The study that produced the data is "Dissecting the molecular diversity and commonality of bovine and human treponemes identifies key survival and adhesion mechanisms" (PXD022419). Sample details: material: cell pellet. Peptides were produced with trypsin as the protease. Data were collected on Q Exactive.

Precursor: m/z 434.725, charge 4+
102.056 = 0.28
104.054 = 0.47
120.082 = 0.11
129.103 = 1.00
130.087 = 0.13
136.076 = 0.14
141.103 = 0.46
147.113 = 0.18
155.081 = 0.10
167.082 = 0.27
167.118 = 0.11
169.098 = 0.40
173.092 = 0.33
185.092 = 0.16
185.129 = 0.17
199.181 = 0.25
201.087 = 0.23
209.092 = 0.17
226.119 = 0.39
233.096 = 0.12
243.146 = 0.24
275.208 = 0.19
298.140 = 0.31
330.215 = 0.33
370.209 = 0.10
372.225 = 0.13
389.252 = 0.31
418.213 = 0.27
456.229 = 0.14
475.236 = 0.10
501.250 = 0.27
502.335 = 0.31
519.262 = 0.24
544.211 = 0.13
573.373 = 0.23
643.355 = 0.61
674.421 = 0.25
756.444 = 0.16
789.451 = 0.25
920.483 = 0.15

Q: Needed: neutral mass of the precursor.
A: From (m/z − 1.00728) × 4 we get 1734.871 Da.

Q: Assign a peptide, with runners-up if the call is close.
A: KTGMTPAEMDTALNKK (prob. 99%)

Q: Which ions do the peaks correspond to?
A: 102.056 [E immonium] | 104.054 [M immonium] | 129.103 [y1-H2O] | 130.087 [y1-NH3] | 147.113 [y1] | 275.208 [y2] | 298.140 [internal PAE] | 372.225 [y3-NH3] | 389.252 [y3] | 418.213 [b4] | 501.250 [b5-H2O] | 502.335 [y4] | 519.262 [b5] | 544.211 [internal PAEMD] | 573.373 [y5] | 674.421 [y6] | 789.451 [y7] | 920.483 [y8]

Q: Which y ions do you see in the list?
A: y1, y2, y3, y4, y5, y6, y7 and y8.